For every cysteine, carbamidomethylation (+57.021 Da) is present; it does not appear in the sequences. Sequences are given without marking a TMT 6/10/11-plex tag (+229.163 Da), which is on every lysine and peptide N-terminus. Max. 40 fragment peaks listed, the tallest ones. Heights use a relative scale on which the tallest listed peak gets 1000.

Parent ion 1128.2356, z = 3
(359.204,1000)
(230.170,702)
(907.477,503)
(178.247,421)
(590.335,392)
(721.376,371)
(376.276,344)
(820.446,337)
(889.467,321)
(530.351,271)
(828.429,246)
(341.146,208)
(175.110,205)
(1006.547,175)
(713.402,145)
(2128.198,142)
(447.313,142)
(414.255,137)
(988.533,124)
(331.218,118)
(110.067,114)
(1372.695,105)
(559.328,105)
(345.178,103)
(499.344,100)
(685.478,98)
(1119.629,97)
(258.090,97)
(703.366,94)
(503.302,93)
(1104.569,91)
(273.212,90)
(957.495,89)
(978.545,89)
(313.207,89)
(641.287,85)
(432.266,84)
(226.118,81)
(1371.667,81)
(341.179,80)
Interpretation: TTASMVSVLPQDPTQPCVHFLTATPDPSR
Probability correct: 90%
Alternative assignments: none in contention
Modifications: only the fixed ones
Formula: C144[13C]4H237N38[15N]O47S2
Bonds covered: 12 of 28
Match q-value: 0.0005
Source protein: Secernin-2 (SCRN2, Q96FV2)
Taxon: Homo sapiens
Neutral mass: 3381.685 Da
Residues whose order the peaks leave open: P10-H19, L21-D26, P27-R29
Explained peaks:
359.204  y3
957.495  y9
1104.569  y10
331.218  b1
432.266  b2
503.302  b3
590.335  b4
721.376  b5
820.446  b6
907.477  b7
1006.547  b8
1119.629  b9
414.255  b2-H2O
703.366  b5-H2O
889.467  b7-H2O
988.533  b8-H2O
978.545  a8
226.118  internal PQ
258.090  internal PC
341.146  internal PQD
641.287  internal PCVHF
230.170  cleaved tag

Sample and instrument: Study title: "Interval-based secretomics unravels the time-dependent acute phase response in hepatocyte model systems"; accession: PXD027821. Taxonomy: Homo sapiens. Sample conditions: material: secretome (cell culture supernatant). The peptides result from digestion with trypsin. Instrument of acquisition: Q Exactive.